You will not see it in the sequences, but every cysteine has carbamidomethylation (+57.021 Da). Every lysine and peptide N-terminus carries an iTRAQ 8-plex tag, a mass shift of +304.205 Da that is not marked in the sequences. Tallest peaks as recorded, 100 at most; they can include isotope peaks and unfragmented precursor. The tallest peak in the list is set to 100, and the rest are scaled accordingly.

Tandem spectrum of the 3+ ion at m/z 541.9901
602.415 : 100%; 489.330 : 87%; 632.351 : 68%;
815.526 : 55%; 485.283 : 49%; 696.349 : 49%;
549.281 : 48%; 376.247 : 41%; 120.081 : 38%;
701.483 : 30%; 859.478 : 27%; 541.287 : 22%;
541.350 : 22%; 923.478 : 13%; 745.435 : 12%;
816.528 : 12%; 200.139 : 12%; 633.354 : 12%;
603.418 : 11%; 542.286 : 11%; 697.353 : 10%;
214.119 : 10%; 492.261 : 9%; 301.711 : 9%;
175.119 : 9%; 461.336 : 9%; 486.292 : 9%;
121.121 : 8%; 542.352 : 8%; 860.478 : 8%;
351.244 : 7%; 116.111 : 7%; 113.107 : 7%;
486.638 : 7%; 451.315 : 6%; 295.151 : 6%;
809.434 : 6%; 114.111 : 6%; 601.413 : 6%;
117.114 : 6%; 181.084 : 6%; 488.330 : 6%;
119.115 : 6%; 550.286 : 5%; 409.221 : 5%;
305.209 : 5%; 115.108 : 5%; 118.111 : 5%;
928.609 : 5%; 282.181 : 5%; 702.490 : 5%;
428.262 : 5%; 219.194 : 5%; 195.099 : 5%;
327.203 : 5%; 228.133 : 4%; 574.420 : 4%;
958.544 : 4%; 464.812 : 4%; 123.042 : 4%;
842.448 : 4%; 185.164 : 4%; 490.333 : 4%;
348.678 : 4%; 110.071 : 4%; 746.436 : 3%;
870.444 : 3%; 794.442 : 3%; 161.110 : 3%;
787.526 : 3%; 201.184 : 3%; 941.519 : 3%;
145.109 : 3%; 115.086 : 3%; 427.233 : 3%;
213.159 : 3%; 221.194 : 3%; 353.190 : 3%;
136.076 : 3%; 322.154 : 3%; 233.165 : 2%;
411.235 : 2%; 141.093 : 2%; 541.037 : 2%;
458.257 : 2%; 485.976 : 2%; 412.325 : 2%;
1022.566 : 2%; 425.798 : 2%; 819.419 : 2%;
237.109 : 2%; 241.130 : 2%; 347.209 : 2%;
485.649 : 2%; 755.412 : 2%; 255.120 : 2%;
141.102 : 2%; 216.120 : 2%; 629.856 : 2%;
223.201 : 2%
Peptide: AILVNIFGGIM[Oxidation]R, 0.99
Modifications: oxidation on M11
Monoisotopic mass: 1622.9485 Da
Cleavages seen: 10 of 11
Organism: Phaeodactylum tricornutum
Neutral mass: 1622.948 Da
Residues the ladder does not order: G9-I10
Annotation:
- 113.107: reporter ion
- 114.111: reporter ion
- 115.108: reporter ion
- 116.111: reporter ion
- 117.114: reporter ion
- 118.111: reporter ion
- 119.115: reporter ion
- 121.121: reporter ion
- 175.119: y1
- 185.164: int(LV-CO)
- 200.139: int(NI-CO)
- 213.159: int(LV)
- 214.119: int(VN)
- 228.133: int(NI)
- 322.154: y2
- 327.203: int(LVN)
- 348.678: y6²⁺
- 376.247: b1
- 428.262: y4-CH4SO
- 461.336: a2
- 485.283: y5-CH4SO
- 489.330: b2
- 490.333: b2 13C
- 492.261: y4
- 549.281: y5
- 550.286: y5 13C
- 574.420: a3
- 602.415: b3
- 603.418: b3 13C
- 632.351: y6-CH4SO
- 633.354: y6-CH4SO 13C
- 696.349: y6
- 697.353: y6 13C
- 701.483: b4
- 702.490: b4 13C
- 745.435: y7-CH4SO
- 746.436: y7-CH4SO 13C
- 809.434: y7
- 815.526: b5
- 816.528: b5 13C
- 859.478: y8-CH4SO
- 860.478: y8-CH4SO 13C
- 923.478: y8
- 928.609: b6
- 958.544: y9-CH4SO

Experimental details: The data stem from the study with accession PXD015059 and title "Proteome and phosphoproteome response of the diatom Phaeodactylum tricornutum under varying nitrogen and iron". The sample analysed here came from Phaeodactylum tricornutum. Recorded for this sample: material: cells. Digest: trypsin. The measurements were made on LTQ Orbitrap Velos.